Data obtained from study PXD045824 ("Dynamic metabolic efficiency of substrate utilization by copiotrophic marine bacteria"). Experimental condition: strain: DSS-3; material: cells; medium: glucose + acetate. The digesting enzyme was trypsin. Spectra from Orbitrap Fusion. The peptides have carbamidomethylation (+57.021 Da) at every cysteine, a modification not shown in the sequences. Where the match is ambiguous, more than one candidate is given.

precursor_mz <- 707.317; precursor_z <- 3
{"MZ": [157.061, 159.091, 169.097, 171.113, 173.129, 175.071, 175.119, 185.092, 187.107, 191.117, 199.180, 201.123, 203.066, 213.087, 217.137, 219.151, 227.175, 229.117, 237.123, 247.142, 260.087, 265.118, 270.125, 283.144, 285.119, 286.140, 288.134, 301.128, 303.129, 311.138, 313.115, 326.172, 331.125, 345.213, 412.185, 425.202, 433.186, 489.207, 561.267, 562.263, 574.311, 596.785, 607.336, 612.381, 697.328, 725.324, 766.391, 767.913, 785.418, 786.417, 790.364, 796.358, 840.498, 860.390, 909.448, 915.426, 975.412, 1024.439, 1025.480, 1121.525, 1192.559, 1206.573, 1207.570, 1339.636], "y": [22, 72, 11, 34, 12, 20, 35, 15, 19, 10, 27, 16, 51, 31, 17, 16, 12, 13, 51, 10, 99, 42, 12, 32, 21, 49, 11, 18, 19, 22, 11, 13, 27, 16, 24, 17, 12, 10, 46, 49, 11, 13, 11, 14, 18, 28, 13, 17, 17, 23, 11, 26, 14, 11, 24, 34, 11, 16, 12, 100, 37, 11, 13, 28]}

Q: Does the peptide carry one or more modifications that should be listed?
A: No modification to report.

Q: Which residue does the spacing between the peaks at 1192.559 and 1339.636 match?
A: The separation is 147.077, consistent with phenylalanine (F) at residue mass 147.068.

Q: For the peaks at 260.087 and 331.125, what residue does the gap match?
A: gap=71.038; residue=alanine (A); residue mass=71.037

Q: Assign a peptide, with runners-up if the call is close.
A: SDGAWTYFAPDIAYHYDK - secure

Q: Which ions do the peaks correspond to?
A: 159.09 [imm(W)], 169.10 [internal AP], 175.07 [a2], 185.09 [internal PD-CO], 201.12 [internal DI-CO], 203.07 [b2], 213.09 [internal PD], 229.12 [internal DI], 237.12 [internal TY-CO], 260.09 [b3], 265.12 [internal TY], 270.13 [internal WT-H2O], 283.14 [internal YF-CO], 288.13 [internal WT], 301.13 [internal YH], 303.13 [a4], 311.14 [internal YF], 313.12 [b4-H2O], 326.17 [internal PDI], 331.13 [b4], 412.19 [internal TYF], 425.20 [y3], 561.27 [y9²⁺], 562.26 [y4], 596.79 [y10²⁺], 697.33 [internal PDIAYH], 725.32 [y5], 796.36 [y6], 909.45 [y7], 1121.53 [y9], 1192.56 [y10], 1339.64 [y11]

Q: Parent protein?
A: Arginine--tRNA ligase (argS, Q5LQI6, Ruegeria pomeroyi), residues 324 to 341.

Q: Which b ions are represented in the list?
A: b2, b3 and b4.

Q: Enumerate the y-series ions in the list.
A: y3, y4, y5, y6, y7, y9, y10 and y11.

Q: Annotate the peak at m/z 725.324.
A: m/z 725.324 represents y5, namely the last 5 residues (YHYDK), charge 1+.